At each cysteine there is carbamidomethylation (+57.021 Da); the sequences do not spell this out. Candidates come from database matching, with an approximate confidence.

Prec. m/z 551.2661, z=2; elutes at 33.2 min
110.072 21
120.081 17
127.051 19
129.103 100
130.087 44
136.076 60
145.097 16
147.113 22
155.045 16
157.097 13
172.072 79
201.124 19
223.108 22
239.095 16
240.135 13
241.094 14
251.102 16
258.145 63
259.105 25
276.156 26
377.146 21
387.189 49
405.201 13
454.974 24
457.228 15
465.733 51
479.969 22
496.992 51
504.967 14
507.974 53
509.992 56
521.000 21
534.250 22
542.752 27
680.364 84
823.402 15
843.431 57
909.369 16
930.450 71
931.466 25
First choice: [Carbamyl]-QSYFKEEK (high)
Explained intensity: 63%
Order not shown by the fragments: F4-K5
Assignments:
129.103 y1-H2O
680.364 y5
172.072 b1
930.450 y7
258.145 y2-H2O
136.076 Y immonium
843.431 y6
465.733 y7²⁺
387.189 y3-H2O
130.087 y1-NH3
542.752 p-NH3²⁺
276.156 y2
259.105 b2
223.108 int. SY-CO
147.113 y1
120.081 F immonium
251.102 int. SY
241.094 b2-H2O
405.201 y3

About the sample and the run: The sample originates from Homo sapiens. Fragmentation used: HCD.